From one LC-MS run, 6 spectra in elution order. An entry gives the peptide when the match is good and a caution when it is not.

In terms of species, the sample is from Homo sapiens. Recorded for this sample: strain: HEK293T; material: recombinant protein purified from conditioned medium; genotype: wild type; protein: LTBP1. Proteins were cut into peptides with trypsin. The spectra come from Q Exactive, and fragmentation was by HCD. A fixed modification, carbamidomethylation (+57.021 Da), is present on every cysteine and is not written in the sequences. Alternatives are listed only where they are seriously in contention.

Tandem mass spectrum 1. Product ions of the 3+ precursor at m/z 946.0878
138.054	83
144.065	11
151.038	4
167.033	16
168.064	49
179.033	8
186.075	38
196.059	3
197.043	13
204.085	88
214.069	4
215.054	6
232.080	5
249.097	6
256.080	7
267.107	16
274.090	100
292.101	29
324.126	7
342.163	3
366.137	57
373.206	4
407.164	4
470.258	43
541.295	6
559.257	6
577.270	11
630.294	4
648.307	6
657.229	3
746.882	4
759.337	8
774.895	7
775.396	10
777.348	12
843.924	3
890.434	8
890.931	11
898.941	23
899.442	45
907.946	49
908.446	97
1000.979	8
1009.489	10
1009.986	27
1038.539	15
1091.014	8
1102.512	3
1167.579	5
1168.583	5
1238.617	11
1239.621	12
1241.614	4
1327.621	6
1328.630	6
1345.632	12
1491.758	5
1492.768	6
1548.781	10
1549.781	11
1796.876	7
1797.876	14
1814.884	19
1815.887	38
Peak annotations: y3 +PEK at 373.206 | y4 +P at 470.258 | y5 +A at 541.295 | y10 at 1038.539 | y11 +E at 1167.579 | y12 +A at 1238.617 | y15 +PGV at 1491.758 | y16 +G at 1548.781 | y16++ at 774.895 | b2 +EH at 267.107 | b3 +G at 324.126 | b6 +PGV at 577.270 | b7 +A at 648.307 | b8 +E at 777.348 | b11 +PEV at 1102.512 | b14 +ATA at 1345.632 | b2-H2O at 249.097 | b6-H2O at 559.257 | b7-H2O at 630.294 | b8-H2O at 759.337 | b14-H2O at 1327.621 | oxonium HexNAc fragment at 138.054 | oxonium HexNAc fragment at 144.065 | oxonium HexNAc-2H2O at 168.064 | oxonium HexNAc-H2O at 186.075 | oxonium HexNAc at 204.085 | oxonium NeuAc-H2O at 274.090 | oxonium NeuAc at 292.101 | oxonium HexHexNAc at 366.137 | oxonium HexHexNAcNeuAc at 657.229 | Y0++ at 907.946 | Y1++ at 1009.489 | Y0 at 1814.884 | y16++ iso1 at 775.396 | Y0++ iso1 at 908.446 | y11 iso1 at 1168.583 | y12 iso1 at 1239.621 | b14-H2O iso1 at 1328.630 | y15 iso1 at 1492.768 | y16 iso1 at 1549.781 | Y0 iso1 at 1815.887
Match: EHGPGVAEPEVAT(+1021.36)APPEK, probability 0.90
Calculated monoisotopic mass: 2835.2445 Da | Backbone bonds with an ion: 9 of 17 | Residues the ladder does not order: E1-H2, P4-V6, P9-V11, A12-T13, P16-K18

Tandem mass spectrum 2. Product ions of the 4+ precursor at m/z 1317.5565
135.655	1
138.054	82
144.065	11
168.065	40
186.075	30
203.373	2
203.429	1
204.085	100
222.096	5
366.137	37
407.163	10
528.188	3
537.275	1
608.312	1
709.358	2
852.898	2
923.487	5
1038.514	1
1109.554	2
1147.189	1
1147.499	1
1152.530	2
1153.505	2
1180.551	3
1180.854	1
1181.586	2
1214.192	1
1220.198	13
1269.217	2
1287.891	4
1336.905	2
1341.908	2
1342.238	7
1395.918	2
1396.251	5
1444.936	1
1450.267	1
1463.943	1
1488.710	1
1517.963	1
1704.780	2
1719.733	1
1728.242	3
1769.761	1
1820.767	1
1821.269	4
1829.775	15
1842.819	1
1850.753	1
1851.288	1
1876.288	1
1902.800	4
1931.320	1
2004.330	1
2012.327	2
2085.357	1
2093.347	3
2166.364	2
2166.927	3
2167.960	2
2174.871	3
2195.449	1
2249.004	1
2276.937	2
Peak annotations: y4 at 537.275 | y5 +A at 608.312 | y6 +T at 709.358 | y8 +TL at 923.487 | y9 +D at 1038.514 | y10 +A at 1109.554 | y14 at 1488.710 | y16 +SE at 1704.780 | y16++ at 852.898 | b17-H2O at 1820.767 | oxonium HexNAc fragment at 138.054 | oxonium HexNAc fragment at 144.065 | oxonium HexNAc-2H2O at 168.065 | oxonium HexNAc-H2O at 186.075 | oxonium HexNAc at 204.085 | oxonium HexHexNAc at 366.137 | oxonium Hex2HexNAc at 528.188 | Y1+++ at 1220.198 | Y2+++ at 1287.891 | Y3+++ at 1341.908 | Y3+++ iso1 at 1342.238
Match: GSCQNSCEKGNTTTLISENGHAADTLTATNFR, glycosylated (about 1810 Da of glycan, composition uncertain), taking the precursor as the M+2 isotope peak, probability 0.90

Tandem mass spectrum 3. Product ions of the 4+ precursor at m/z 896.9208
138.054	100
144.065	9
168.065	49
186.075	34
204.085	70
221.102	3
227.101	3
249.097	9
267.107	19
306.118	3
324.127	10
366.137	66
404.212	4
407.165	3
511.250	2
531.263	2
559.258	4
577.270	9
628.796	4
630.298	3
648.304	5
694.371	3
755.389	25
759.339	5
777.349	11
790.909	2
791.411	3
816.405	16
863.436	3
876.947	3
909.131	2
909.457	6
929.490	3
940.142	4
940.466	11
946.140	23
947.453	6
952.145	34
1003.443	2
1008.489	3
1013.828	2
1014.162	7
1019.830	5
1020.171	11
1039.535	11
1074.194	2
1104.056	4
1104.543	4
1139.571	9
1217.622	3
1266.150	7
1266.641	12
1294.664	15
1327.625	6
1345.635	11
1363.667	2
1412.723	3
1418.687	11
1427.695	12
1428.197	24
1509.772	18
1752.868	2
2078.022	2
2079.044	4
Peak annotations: y3 +QEK at 404.212 | y7 at 816.405 | y8 +I at 929.490 | y12 at 1412.723 | y13 +P at 1509.772 | y13++ at 755.389 | y14++ +A at 790.909 | y16++ +AT at 876.947 | y19++ +PEV at 1039.535 | y20++ +E at 1104.056 | y21++ +A at 1139.571 | y23++ +GV at 1217.622 | y24++ +P at 1266.150 | y25++ +G at 1294.664 | y25+++ at 863.436 | y26+++ +H at 909.131 | b2 +EH at 267.107 | b3 +G at 324.127 | b6 +PGV at 577.270 | b7 +A at 648.304 | b8 +E at 777.349 | b10 +PE at 1003.443 | b14 at 1345.635 | b2-H2O at 249.097 | b3-H2O at 306.118 | b6-H2O at 559.258 | b7-H2O at 630.298 | b8-H2O at 759.339 | b13-H2O++ at 628.796 | b14-H2O at 1327.625 | oxonium HexNAc fragment at 138.054 | oxonium HexNAc fragment at 144.065 | oxonium HexNAc-2H2O at 168.065 | oxonium HexNAc-H2O at 186.075 | oxonium HexNAc at 204.085 | oxonium HexHexNAc at 366.137 | Y0+++ at 952.145 | Y1+++ at 1019.830 | Y0++ at 1427.695 | int(EP) at 227.101 | int(PPEKEI) at 694.371 | y14++ iso1 at 791.411 | Y1+++ iso1 at 1020.171 | y24++ iso1 at 1266.641 | Y0++ iso1 at 1428.197
Match: EHGPGVAEPEVATAPPEKEIPSLDQEK + O-linked sugar of composition HexNAc2Hex2 (+730.264 Da) (site open), probability 0.90

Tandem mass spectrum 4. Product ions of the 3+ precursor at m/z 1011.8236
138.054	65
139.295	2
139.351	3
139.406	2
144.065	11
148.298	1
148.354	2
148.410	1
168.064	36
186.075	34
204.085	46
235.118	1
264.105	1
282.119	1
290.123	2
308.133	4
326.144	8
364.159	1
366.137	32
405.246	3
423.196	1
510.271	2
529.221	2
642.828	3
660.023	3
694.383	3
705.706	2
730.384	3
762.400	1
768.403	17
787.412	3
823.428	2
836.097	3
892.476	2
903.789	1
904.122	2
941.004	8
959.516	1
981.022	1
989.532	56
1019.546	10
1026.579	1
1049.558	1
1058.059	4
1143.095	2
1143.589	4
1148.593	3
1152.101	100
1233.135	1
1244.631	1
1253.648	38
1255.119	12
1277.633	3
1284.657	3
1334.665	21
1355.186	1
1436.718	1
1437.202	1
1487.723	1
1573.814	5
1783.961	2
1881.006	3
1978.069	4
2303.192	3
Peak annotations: y4 at 510.271 | y6 +AL at 694.383 | y7 +E at 823.428 | y9 +PV at 1019.546 | y10 +E at 1148.593 | y11 +E at 1277.633 | y14 +PAK at 1573.814 | y14++ at 787.412 | y16 +PL at 1783.961 | y16++ at 892.476 | y17 +P at 1881.006 | y17++ at 941.004 | y18 +P at 1978.069 | y18++ at 989.532 | y18+++ at 660.023 | y19++ +H at 1058.059 | y19+++ at 705.706 | b3 +STH at 326.144 | b4 +P at 423.196 | b7 +PPL at 730.384 | b10 +PAK at 1026.579 | b12 +EE at 1284.657 | b12++ at 642.828 | y18-NH3++ at 981.022 | y19-NH3++ at 1049.558 | b3-H2O at 308.133 | oxonium HexNAc fragment at 138.054 | oxonium HexNAc fragment at 144.065 | oxonium HexNAc-2H2O at 168.064 | oxonium HexNAc-H2O at 186.075 | oxonium HexNAc at 204.085 | oxonium HexHexNAc at 366.137 | Y0+++ at 768.403 | Y1+++ at 836.097 | Y0++ at 1152.101 | Y1++ at 1253.648 | Y0 at 2303.192 | int(HP) at 235.118 | int(PPPL) at 405.246
Match: STHPPPLPAKEEPVEALTFSR with O-linked sugar of composition HexNAc2Hex2 (+730.264 Da) (unlocalised), probability 0.90

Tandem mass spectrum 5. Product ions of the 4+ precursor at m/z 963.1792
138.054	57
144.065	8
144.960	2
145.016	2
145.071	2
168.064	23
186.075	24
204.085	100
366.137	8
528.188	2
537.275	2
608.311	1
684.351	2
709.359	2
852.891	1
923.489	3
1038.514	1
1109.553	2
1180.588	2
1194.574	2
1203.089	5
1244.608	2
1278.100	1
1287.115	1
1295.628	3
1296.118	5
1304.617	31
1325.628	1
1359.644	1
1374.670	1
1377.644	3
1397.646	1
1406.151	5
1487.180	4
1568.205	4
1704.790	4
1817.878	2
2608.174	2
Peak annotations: y4 at 537.275 | y5 +A at 608.311 | y6 +T at 709.359 | y8 +TL at 923.489 | y9 +D at 1038.514 | y10 +A at 1109.553 | y11 +A at 1180.588 | y13 +GH at 1374.670 | y16 +SEN at 1704.790 | y16++ at 852.891 | y17 +I at 1817.878 | b7-NH3 at 684.351 | oxonium HexNAc fragment at 138.054 | oxonium HexNAc fragment at 144.065 | oxonium HexNAc-2H2O at 168.064 | oxonium HexNAc-H2O at 186.075 | oxonium HexNAc at 204.085 | oxonium HexHexNAc at 366.137 | oxonium Hex2HexNAc at 528.188 | Y0++ at 1203.089 | Y1++ at 1304.617 | Y1+Fuc++ at 1377.644 | Y2++ at 1406.151 | Y3++ at 1487.180 | Y4++ at 1568.205
Match: GN(+1444.53)TTTLISENGHAADTLTATNFR, probability 0.90
Calculated monoisotopic mass: 3848.6958 Da | Backbone bonds with an ion: 10 of 22 | Residues the ladder does not order: G1-L6, S8-N10, G11-H12, T16-L17, T20-R23

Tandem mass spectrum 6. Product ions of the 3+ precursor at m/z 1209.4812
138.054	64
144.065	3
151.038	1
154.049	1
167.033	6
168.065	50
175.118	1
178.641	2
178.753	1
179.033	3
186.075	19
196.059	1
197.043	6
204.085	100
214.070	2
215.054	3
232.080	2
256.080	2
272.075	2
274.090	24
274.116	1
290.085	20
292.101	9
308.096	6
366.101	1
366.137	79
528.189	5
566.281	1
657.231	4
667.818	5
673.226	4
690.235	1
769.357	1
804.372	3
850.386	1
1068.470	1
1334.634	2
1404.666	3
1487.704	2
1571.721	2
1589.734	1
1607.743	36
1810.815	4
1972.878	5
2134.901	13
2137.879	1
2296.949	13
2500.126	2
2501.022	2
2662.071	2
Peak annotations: no assignments
Match: unassigned